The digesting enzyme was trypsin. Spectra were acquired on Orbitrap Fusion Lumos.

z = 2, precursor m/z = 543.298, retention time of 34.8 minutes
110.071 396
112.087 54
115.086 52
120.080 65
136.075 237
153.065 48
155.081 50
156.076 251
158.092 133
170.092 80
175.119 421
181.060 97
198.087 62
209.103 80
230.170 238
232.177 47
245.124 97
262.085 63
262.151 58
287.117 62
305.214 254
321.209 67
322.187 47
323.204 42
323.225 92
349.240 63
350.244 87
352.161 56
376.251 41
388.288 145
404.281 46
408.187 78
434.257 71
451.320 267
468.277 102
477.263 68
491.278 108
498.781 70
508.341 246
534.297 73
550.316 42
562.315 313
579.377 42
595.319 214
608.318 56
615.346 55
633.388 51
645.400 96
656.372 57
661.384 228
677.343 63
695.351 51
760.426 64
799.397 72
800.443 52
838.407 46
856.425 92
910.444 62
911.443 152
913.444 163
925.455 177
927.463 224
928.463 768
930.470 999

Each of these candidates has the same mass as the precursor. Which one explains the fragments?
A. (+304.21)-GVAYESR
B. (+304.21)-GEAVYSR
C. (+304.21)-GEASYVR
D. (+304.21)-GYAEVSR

The answer is B. Counting the matched b and y ions gives 2 for A, 6 for B, 4 for C and 2 for D.

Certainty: 0.98
Marked peaks: 175.119 y1, 562.315 b3, 305.214 whole tag, 136.075 Imm-Y, 661.384 b4, 595.319 y5, 158.092 y1-NH3, 491.278 b2, 245.124 y2-NH3, 408.187 y3-NH3, 534.297 prec-H2O^2+, 262.151 y2, 112.087 Imm-R-NH3, 633.388 a4